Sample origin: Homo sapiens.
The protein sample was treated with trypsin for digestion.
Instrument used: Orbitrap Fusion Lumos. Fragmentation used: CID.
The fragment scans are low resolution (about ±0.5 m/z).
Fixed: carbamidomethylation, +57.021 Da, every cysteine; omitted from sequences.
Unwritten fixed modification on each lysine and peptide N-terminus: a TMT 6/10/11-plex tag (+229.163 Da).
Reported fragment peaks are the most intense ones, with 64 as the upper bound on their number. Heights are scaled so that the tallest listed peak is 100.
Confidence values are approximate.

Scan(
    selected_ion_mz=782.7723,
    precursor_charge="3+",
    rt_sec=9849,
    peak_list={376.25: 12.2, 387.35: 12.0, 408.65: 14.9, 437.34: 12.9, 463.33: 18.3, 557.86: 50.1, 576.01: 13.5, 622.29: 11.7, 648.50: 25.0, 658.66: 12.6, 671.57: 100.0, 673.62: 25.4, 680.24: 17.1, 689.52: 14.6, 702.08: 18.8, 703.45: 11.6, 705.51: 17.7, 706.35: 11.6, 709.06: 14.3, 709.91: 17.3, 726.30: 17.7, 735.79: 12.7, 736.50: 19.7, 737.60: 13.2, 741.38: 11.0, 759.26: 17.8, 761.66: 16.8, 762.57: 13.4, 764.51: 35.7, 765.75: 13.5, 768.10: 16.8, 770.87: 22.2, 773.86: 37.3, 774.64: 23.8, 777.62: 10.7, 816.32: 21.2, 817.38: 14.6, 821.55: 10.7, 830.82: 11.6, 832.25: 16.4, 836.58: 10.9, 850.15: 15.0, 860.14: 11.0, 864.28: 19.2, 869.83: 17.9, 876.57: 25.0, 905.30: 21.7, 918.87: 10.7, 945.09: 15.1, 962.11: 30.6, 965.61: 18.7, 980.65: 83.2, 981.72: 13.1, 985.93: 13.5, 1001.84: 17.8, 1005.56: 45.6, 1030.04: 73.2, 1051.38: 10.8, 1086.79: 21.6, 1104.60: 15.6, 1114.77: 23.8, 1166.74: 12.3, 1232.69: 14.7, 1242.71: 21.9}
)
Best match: TMQLLGQLQVEVENFVLR
ID confidence: 99%
Mods: only the fixed ones
Elemental formula: C102[13C]4H177N26[15N]O30S
Share of listed intensity explained: 43%
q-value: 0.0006
From protein: Vacuolar protein sorting-associated protein 52 homolog (VPS52, Q8N1B4)
Measured neutral mass: 2345.295 Da
Residues whose order the peaks leave open: T1-L4, L5-Q7, N14-F15, L17-R18
Fragment assignments: y3 387.35, b8^2 557.86, y5 648.50, b10^2 671.57, y11^2 673.62, b4 703.45, y6 777.62, b13^2 850.15, y7 876.57, b15^2 980.65, y8 1005.56, b16^2 1030.04, b17^2 or a8 1086.79, y9 1104.60, b8 1114.77, y10 1232.69, b9 1242.71